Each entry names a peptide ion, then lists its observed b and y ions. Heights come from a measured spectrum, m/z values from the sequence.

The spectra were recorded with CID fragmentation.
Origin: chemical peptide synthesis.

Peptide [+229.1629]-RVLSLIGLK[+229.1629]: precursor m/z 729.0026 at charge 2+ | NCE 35
<peaks>
376.276 <100%> (y1)
546.381 <89%> (y3)
1071.734 <63%> (y8)
1081.729 <58%> (b8)
659.465 <42%> (y4)
911.624 <42%> (b6)
685.456 <37%> (b4)
386.271 <32%> (b1)
486.836 <32%> (y7^2)
859.581 <32%> (y6)
972.665 <32%> (y7)
798.540 <26%> (b5)
489.360 <21%> (y2)
598.424 <16%> (b3)
772.549 <16%> (y5)
968.645 <16%> (b7)
343.232 <11%> (b4^2)
541.368 <11%> (b8^2)
484.826 <5%> (b7^2)
485.340 <5%> (b2)
</peaks>

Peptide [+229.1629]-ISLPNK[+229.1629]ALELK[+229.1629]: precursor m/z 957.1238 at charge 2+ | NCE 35
<peaks>
1370.877 <100%> (y8)
685.942 <62%> (y8^2)
786.000 <52%> (y10^2)
712.948 <38%> (b9^2)
430.286 <36%> (b2)
1424.888 <34%> (b9)
489.360 <33%> (y2)
1570.993 <32%> (y10)
543.370 <28%> (b3)
742.484 <21%> (y9^2)
376.276 <20%> (y1)
802.524 <20%> (y5)
618.402 <19%> (y3)
343.254 <17%> (b1)
1537.972 <17%> (b10)
731.486 <16%> (y4)
769.490 <16%> (b10^2)
1182.761 <16%> (b7)
1295.845 <16%> (b8)
1111.724 <13%> (b6)
1483.961 <11%> (y9)
648.426 <9%> (b8^2)
754.466 <9%> (b5)
1159.781 <8%> (y6)
591.884 <7%> (b7^2)
580.394 <5%> (y6^2)
1273.824 <5%> (y7)
640.423 <4%> (b4)
556.366 <3%> (b6^2)
637.416 <2%> (y7^2)
</peaks>

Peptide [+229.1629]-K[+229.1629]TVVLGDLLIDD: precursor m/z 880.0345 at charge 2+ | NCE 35
<peaks>
699.460 <100%> (b9^2)
642.918 <70%> (b8^2)
813.516 <62%> (b11^2)
756.002 <38%> (b10^2)
587.428 <9%> (b1)
999.697 <6%> (b5)
787.544 <5%> (b3)
1171.745 <4%> (b7)
760.372 <3%> (y7)
886.613 <3%> (b4)
1172.641 <3%> (y11)
1284.829 <3%> (b8)
1397.913 <3%> (b9)
528.863 <2%> (b6^2)
588.324 <2%> (y5)
688.476 <2%> (b2)
1056.718 <1%> (b6)
</peaks>

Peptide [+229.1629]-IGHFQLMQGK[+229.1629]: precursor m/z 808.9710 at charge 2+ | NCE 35
<peaks>
692.396 <100%> (y4)
1080.607 <99%> (y7)
1274.688 <89%> (y9)
933.539 <66%> (y6)
537.335 <64%> (b3)
433.297 <60%> (y2)
561.356 <59%> (y3)
684.403 <57%> (b4)
925.546 <53%> (b6)
1056.586 <45%> (b7)
1184.645 <43%> (b8)
343.254 <37%> (b1)
400.276 <32%> (b2)
376.276 <31%> (y1)
1217.666 <29%> (y8)
637.847 <20%> (y9^2)
812.462 <20%> (b5)
1241.666 <16%> (b9)
609.337 <8%> (y8^2)
463.276 <7%> (b6^2)
406.734 <4%> (b5^2)
</peaks>

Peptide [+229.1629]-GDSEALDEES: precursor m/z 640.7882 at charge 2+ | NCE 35
<peaks>
802.414 <100%> (b6)
618.293 <55%> (b4)
917.441 <43%> (b7)
1046.484 <32%> (b8)
689.330 <28%> (b5)
479.162 <21%> (y4)
592.246 <15%> (y5)
663.283 <13%> (y6)
402.219 <11%> (b2)
489.251 <9%> (b3)
235.092 <6%> (y2)
792.326 <6%> (y7)
287.192 <4%> (b1)
364.135 <4%> (y3)
879.358 <4%> (y8)
</peaks>

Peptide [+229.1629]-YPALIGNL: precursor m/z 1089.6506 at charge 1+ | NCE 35
<peaks>
787.492 <100%> (b5)
674.407 <84%> (b4)
697.424 <58%> (y7)
958.556 <47%> (b7)
561.323 <29%> (b3)
393.234 <26%> (b1)
844.513 <26%> (b6)
490.286 <4%> (b2)
416.250 <2%> (y4)
529.334 <2%> (y5)
</peaks>

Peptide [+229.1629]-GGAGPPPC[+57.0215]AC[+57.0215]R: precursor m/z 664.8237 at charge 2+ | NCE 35
<peaks>
472.272 <100%> (b4)
857.376 <58%> (y7)
914.397 <50%> (y8)
415.250 <44%> (b3)
569.324 <40%> (b5)
760.323 <35%> (y6)
923.461 <25%> (b8)
1154.528 <25%> (b10)
994.498 <20%> (b9)
344.213 <19%> (b2)
985.434 <15%> (y9)
1042.456 <14%> (y10)
287.192 <9%> (b1)
521.732 <7%> (y10^2)
380.665 <6%> (y6^2)
406.187 <6%> (y3)
493.221 <6%> (y9^2)
566.217 <6%> (y4)
335.150 <5%> (y2)
763.430 <3%> (b7)
332.139 <2%> (y5^2)
</peaks>

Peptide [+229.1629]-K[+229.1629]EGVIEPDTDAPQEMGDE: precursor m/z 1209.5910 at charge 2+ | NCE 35
<peaks>
1114.687 <100%> (b6)
1136.064 <78%> (b17^2)
1542.842 <69%> (b10)
1613.879 <55%> (b11)
805.303 <50%> (y7)
984.520 <49%> (b14^2)
1326.767 <49%> (b8)
985.645 <43%> (b5)
771.924 <37%> (b10^2)
876.340 <36%> (y8)
1304.495 <36%> (y12)
1050.040 <31%> (b15^2)
872.561 <18%> (b4)
807.443 <17%> (b11^2)
716.471 <12%> (b2)
773.492 <10%> (b3)
919.999 <10%> (b13^2)
1078.551 <10%> (b16^2)
1092.415 <7%> (y10)
1433.537 <7%> (y13)
587.428 <6%> (b1)
1427.815 <4%> (b9)
855.969 <3%> (b12^2)
991.367 <3%> (y9)
1546.621 <3%> (y14)
580.192 <2%> (y5)
708.250 <2%> (y6)
714.411 <2%> (b9^2)
1702.711 <2%> (y16)
451.149 <1%> (y4)
1831.754 <1%> (y17)
1838.990 <1%> (b13)
1968.033 <1%> (b14)
</peaks>

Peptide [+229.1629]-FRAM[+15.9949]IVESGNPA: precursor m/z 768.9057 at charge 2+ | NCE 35
<peaks>
675.856 <100%> (b10^2)
724.382 <84%> (b11^2)
1350.704 <37%> (b10)
546.807 <21%> (b7^2)
751.412 <21%> (b4)
580.790 <11%> (y11^2)
618.834 <11%> (b9^2)
963.565 <11%> (b6)
1092.607 <11%> (b7)
301.151 <5%> (y3)
590.323 <5%> (b8^2)
864.496 <5%> (b5)
1236.661 <5%> (b9)
</peaks>

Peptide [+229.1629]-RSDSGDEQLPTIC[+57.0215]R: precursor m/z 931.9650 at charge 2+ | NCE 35
<peaks>
1016.519 <100%> (y8)
847.411 <94%> (b6)
1275.600 <53%> (y11)
588.330 <41%> (b3)
887.477 <23%> (y7)
646.334 <14%> (y5)
1217.596 <13%> (b9)
1477.659 <9%> (y13)
976.453 <8%> (b7)
844.909 <7%> (b13^2)
386.271 <6%> (b1)
759.418 <6%> (y6)
1104.512 <6%> (b8)
1188.568 <4%> (y10)
473.303 <3%> (b2)
552.760 <3%> (b8^2)
609.302 <3%> (b9^2)
708.352 <3%> (b11^2)
732.384 <3%> (b5)
1390.627 <3%> (y12)
1688.811 <3%> (b13)
488.730 <2%> (b7^2)
657.828 <2%> (b10^2)
675.362 <2%> (b4)
764.894 <2%> (b12^2)
1131.546 <2%> (y9)
1528.781 <2%> (b12)
335.150 <1%> (y2)
448.234 <1%> (y3)
1415.696 <1%> (b11)
</peaks>

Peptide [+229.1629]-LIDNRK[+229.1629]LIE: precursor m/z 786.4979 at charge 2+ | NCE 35
<peaks>
571.365 <100%> (b3)
712.971 <95%> (b8^2)
1001.630 <93%> (y6)
501.319 <62%> (y6^2)
656.429 <51%> (b7^2)
599.887 <17%> (b6^2)
343.254 <15%> (b1)
1229.741 <12%> (y8)
731.486 <11%> (y4)
456.338 <9%> (b2)
1116.657 <9%> (y7)
841.509 <6%> (b5)
887.588 <5%> (y5)
615.374 <4%> (y8^2)
685.408 <4%> (b4)
558.832 <3%> (y7^2)
444.297 <2%> (y5^2)
</peaks>